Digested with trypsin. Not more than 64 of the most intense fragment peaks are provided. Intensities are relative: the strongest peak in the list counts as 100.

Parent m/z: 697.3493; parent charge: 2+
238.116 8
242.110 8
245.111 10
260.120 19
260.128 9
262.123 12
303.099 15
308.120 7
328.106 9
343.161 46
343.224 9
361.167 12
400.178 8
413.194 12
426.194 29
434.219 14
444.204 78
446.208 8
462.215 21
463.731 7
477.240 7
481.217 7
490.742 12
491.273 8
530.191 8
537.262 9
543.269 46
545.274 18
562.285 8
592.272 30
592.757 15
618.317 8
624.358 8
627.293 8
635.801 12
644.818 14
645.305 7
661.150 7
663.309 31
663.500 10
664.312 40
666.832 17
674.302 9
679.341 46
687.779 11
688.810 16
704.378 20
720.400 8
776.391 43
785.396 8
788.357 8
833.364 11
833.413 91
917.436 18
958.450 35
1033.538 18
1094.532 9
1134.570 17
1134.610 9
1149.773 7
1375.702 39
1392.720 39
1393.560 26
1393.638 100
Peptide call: (+57.02)-TTTTVGLADAMQK - medium
Ion assignments:
- 242.110: b2-H2O+
- 260.128: b2+
- 343.161: b3-H2O+
- 361.167: b3+
- 434.219: a4+
- 444.204: b4-H2O+
- 462.215: b4+
- 477.240: y4+
- 543.269: b5-H2O+
- 592.272: y5+
- 618.317: b6+
- 645.305: y6-H2O+
- 663.309: y6+
- 776.391: y7+
- 833.413: y8+
- 917.436: b9+
- 1033.538: y10+
- 1134.570: y11+